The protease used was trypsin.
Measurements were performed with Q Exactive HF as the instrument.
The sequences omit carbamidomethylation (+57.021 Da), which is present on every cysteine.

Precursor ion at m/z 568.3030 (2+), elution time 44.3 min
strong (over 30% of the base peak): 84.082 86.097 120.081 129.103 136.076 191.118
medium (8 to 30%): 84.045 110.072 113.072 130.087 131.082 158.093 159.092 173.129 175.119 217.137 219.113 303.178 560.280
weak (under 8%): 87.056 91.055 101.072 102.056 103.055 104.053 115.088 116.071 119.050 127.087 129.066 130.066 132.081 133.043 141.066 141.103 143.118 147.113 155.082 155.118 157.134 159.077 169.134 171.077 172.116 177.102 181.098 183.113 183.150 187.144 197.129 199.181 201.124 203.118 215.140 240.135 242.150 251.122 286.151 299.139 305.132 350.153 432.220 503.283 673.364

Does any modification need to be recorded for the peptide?
No, nothing to report.

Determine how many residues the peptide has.
9 residues long.

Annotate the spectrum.
  84.05 imm. E-H2O
  86.10 imm. L/I
  101.07 imm. Q
  102.06 imm. E
  104.05 imm. M
  120.08 imm. F
  158.09 y1-NH3
  175.12 y1
  191.12 a2
  219.11 b2
  242.15 IQ internal
  286.15 y2-NH3
  303.18 y2
  350.15 b3
  432.22 y3
  560.28 y4
  673.36 y5

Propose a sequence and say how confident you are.
1. AFMIIQEQR 0.99